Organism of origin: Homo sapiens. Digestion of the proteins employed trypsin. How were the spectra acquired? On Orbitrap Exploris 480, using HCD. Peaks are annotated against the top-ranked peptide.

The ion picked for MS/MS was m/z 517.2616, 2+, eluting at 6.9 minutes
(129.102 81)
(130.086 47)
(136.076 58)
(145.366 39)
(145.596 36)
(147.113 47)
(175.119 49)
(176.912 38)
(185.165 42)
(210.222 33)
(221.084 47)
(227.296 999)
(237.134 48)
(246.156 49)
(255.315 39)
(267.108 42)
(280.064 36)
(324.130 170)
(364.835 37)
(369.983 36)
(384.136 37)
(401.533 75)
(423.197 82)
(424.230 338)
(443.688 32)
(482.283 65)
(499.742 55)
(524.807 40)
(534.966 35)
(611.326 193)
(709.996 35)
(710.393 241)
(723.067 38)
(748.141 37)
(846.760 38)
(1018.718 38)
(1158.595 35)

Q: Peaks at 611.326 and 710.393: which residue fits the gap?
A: Subtraction gives 99.067, which matches the residue mass of valine (V) (99.068).

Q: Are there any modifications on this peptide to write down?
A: No, nothing to report.

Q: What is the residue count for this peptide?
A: Peptide length = 9 residues.

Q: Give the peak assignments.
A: 424.230 -> y7 2+, 710.393 -> y6, 611.326 -> y5, 324.130 -> b3, 423.197 -> b4, 482.283 -> y4, 246.156 -> y2, 175.119 -> y1

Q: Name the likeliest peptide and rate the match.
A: GEHVEVHAR
Posterior probability: 0.99

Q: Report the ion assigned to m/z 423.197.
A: m/z 423.197 corresponds to b4, i.e. the first 4 residues (GEHV), charge 1+.

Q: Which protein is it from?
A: Heat shock protein beta-6 (HSPB6, O14558), residues 94 to 102.